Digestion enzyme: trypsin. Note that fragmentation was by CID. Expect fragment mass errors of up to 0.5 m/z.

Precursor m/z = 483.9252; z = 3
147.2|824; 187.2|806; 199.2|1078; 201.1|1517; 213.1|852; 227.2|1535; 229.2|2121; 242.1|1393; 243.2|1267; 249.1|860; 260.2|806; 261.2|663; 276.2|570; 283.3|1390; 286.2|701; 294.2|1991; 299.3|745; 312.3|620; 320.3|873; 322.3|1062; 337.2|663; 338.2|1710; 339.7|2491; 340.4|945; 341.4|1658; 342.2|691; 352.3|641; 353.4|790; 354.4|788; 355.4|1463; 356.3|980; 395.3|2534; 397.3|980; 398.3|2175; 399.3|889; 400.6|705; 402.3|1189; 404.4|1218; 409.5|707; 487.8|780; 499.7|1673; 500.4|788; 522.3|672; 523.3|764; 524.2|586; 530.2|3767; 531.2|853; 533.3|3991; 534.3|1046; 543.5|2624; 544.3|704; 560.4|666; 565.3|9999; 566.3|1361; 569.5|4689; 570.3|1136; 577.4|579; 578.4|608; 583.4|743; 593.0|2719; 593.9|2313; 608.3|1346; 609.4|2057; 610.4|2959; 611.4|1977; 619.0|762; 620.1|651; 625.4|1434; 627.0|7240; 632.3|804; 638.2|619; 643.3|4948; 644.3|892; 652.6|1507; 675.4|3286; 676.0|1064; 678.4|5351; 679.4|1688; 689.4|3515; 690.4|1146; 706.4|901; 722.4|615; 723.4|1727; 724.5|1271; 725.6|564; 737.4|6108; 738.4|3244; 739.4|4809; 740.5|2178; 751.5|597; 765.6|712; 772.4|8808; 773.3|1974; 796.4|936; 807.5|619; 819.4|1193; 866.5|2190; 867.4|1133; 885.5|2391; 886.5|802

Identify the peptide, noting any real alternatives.
REEDLEIISAFK (confident)

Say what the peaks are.
565.3: y(5) | 772.4: b(6) | 678.4: y(6) | 643.3: b(5) | 530.2: b(4) | 543.5: b(9)²⁺ | 339.7: y(6)²⁺ | 885.5: b(7) | 294.2: y(2) | 773.3: b(6) isotope | 679.4: y(6) isotope | 499.7: b(8)²⁺ | 652.6: b(11)²⁺ | 283.3: y(5)²⁺ | 566.3: y(5) isotope | 404.4: y(7)²⁺ | 322.3: b(5)²⁺ | 644.3: b(5) isotope | 531.2: b(4) isotope | 147.2: y(1) | 886.5: b(7) isotope | 286.2: b(2) | 807.5: y(7) | 276.2: y(2)-H2O

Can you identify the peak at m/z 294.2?
m/z: 294.2 | Ion: y(2) | Description: the last 2 residues (FK), charge 1+

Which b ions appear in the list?
b2, b4, b5, b6, b7, b8, b9 and b11.

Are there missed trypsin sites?
The missed-cleavage count is 1, with no cut after R1.

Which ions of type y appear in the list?
y1, y2, y5, y6 and y7.